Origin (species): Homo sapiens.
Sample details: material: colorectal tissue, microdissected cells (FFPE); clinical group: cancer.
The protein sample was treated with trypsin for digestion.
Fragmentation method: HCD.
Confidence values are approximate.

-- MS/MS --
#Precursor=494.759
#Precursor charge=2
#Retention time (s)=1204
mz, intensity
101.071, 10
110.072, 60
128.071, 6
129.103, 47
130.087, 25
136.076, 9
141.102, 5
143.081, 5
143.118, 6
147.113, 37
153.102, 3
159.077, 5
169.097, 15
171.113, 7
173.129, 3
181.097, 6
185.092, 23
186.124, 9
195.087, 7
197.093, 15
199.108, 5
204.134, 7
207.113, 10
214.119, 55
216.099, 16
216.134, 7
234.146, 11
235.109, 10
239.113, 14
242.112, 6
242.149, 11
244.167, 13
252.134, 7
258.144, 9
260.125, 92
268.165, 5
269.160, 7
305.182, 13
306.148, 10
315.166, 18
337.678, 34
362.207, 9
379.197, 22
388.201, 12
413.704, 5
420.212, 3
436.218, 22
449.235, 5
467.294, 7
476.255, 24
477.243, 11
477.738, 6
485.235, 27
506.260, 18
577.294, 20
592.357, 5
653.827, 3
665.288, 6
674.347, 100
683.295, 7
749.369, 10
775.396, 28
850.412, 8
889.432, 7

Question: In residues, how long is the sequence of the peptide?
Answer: 10 residues long.

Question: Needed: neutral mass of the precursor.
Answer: By the relation M = (m/z − 1.00728) × 2, M is 987.503 Da.

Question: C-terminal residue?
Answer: Residue: lysine (K).

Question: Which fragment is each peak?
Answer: 101.07 (Q immonium), 129.10 (y_1-H2O), 130.09 (y_1-NH3), 141.10 (internal PA-CO), 147.11 (y_1), 169.10 (internal PA), 171.11 (internal TP-CO), 181.10 (internal TP-H2O), 186.12 (a_2), 197.09 (b_2-NH3), 199.11 (internal TP), 214.12 (b_2), 216.10 (internal NT), 258.14 (y_2-NH3), 315.17 (b_3), 337.68 (y_7^2+), 362.21 (y_3), 379.20 (y_8-H2O^2+), 388.20 (y_8^2+), 436.22 (y_9-H2O^2+), 449.24 (y_4), 506.26 (y_5), 577.29 (y_6), 674.35 (y_7), 775.40 (y_8), 889.43 (y_9)

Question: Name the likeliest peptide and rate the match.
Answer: VNTPAGSSQK
Reliability: secure, 99%